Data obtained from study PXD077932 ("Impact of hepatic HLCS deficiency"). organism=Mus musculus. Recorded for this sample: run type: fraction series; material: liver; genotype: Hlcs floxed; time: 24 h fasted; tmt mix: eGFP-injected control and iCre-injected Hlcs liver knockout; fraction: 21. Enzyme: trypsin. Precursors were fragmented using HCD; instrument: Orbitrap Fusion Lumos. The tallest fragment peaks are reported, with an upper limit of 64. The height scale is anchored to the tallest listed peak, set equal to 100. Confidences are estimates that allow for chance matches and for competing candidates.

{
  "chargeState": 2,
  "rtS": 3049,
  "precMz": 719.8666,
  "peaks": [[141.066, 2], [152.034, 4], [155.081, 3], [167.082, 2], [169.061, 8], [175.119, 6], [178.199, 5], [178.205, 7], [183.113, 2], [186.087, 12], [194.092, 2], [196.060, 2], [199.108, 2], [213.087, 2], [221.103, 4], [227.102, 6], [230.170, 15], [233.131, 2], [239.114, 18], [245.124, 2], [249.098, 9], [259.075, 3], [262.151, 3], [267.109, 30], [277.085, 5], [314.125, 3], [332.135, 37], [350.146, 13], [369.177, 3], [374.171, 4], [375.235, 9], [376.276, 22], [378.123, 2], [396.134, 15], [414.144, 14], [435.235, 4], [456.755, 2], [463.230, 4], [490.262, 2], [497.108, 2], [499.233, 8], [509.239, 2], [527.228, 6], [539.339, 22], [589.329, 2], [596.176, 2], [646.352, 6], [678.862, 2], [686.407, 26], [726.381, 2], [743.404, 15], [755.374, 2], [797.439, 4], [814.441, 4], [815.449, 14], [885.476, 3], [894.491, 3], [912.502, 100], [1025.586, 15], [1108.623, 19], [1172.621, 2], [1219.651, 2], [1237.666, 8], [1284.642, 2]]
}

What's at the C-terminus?
It is lysine (K).

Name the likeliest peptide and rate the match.
* HEM[Oxidation]LPEFYK[TMT6plex] (high, 99%)

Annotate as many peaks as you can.
199.108 [int. PE-CO], 227.102 [int. PE], 230.170 [whole tag], 239.114 [a2], 249.098 [b2-H2O], 259.075 [int. EM[Oxidation]-H2O], 267.109 [b2], 277.085 [int. EM[Oxidation]], 350.146 [b3-CH4SO], 374.171 [int. PEF], 376.276 [y1], 396.134 [b3-H2O], 414.144 [b3], 456.755 [y5(2+)], 463.230 [b4-CH4SO], 499.233 [a4], 527.228 [b4], 539.339 [y2], 686.407 [y3], 797.439 [y4-H2O], 815.449 [y4], 894.491 [y5-H2O], 912.502 [y5], 1025.586 [y6], 1108.623 [y7-CH4SO], 1172.621 [y7], 1237.666 [y8-CH4SO], 1284.642 [y8-NH3]